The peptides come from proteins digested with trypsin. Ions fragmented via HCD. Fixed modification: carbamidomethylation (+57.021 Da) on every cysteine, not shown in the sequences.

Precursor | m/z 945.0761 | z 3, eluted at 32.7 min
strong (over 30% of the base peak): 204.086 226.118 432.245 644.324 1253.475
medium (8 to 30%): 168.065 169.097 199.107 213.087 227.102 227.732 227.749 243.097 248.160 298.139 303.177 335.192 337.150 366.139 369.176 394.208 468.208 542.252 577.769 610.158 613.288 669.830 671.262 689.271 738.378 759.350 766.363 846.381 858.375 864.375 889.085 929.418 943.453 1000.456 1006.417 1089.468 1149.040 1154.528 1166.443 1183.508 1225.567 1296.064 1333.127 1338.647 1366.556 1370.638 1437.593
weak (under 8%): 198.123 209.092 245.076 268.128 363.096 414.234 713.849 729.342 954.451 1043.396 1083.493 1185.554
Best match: [Acetyl]-AEPQPASSGLTDEAALSCCSDPDPSTK (99%)
Mods: acetylation on the N-terminus | Error: -0.0 ppm | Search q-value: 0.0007 | Observed mass: 2832.206 Da
Fragment matches: b2 at 243.097, y2 at 248.160, y3 at 335.192, internal CSD at 363.096, internal PQPA at 394.208, y4-H2O at 414.234, y4 at 432.245, b4 at 468.208, y6 at 644.324, y7 at 759.350, y8 at 846.381, y25+++ at 864.375, y9 at 1006.417, y10 at 1166.443, y23++ at 1183.508, y11 at 1253.475, y25++ at 1296.064, y12 at 1366.556, y13 at 1437.593